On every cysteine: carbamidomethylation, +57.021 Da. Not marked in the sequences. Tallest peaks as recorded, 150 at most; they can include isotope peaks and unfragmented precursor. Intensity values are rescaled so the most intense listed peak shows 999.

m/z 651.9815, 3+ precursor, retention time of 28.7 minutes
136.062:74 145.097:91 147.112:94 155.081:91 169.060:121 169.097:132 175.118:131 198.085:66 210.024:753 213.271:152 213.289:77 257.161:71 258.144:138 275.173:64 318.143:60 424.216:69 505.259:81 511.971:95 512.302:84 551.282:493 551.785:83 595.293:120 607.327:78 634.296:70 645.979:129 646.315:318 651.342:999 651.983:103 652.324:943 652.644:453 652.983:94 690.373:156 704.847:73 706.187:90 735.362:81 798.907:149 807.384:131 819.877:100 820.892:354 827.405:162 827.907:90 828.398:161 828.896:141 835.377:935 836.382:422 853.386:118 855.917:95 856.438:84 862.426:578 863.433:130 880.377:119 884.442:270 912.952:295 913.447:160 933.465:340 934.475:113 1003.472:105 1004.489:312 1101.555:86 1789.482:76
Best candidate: EGGGGGGRPGAPAAGDGKTEQK (99%)
Molecular formula: C78H128N28O31
Calculated monoisotopic mass: 1952.9300 Da
Matched intensity: 52%
Cleavages seen: 13 of 21
Neutral mass: 1952.923 Da
Order not fixed by the main ion series: G6-A11, G15-D16, G17-K18, T19-E20
Identified fragments: 835.377 b11-H2O, 862.426 y8, 551.282 y11++, 836.382 b11-H2O iso1, 933.465 y9, 646.315 prec-NH3+++, 1004.489 y10, 912.952 y21++, 884.442 y20++, 827.405 y18++, 913.447 y21++ iso1, 690.373 y6, 798.907 y17++, 258.144 y2-NH3, 169.097 int(AP), 863.433 y8 iso1, 645.979 prec-H2O+++, 169.060 b2-H2O, 853.386 b11, 934.475 y9 iso1, 1003.472 b13-H2O, 651.983 prec+++, 855.917 y19++, 147.112 y1, 155.081 int(PG), 827.907 y18++ iso1, 1101.555 y11, 551.785 y11++ iso1, 505.259 y4, 257.161 y2-H2O, 275.173 y2

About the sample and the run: The specimen is from Homo sapiens. The experiment used HCD for fragmentation.